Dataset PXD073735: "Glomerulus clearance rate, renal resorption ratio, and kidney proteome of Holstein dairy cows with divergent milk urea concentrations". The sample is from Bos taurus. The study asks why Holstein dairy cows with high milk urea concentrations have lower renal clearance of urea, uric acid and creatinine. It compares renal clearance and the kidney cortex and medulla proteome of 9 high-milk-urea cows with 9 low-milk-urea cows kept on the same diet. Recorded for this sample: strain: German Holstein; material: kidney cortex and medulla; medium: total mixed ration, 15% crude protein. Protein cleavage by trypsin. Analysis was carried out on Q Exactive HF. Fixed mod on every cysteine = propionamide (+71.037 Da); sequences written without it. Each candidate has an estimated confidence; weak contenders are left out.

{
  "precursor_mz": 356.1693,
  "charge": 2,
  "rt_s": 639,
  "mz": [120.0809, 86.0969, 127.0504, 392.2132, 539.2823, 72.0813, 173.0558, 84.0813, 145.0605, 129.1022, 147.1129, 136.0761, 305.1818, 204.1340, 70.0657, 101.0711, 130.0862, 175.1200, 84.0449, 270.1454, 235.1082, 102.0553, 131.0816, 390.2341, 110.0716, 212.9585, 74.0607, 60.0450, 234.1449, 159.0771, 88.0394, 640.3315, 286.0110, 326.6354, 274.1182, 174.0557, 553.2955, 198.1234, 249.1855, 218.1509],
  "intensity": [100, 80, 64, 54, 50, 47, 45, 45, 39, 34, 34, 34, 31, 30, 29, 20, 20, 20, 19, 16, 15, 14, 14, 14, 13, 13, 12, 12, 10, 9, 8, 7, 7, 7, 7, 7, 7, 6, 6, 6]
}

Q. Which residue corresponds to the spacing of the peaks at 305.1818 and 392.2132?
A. A residue mass of 87.0320, that of serine (S), matches the observed gap of 87.0314.

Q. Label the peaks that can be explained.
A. 147.1129 = y(1), 204.1340 = y(2), 305.1818 = y(3), 392.2132 = y(4), 539.2823 = y(5), 270.1454 = y(5)(2+), 173.0558 = b(2), 129.1022 = y(1)-H2O, 130.0862 = y(1)-NH3, 145.0605 = a(2), 131.0816 = int(TG-CO), 159.0771 = int(TG), 235.1082 = int(FS), 60.0450 = immonium S, 74.0607 = immonium T, 84.0813 = immonium K-NH3, 88.0394 = immonium D, 120.0809 = immonium F

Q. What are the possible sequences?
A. GDFSTGK
Estimated confidence: firm, 98%
Lower-ranked matches: none close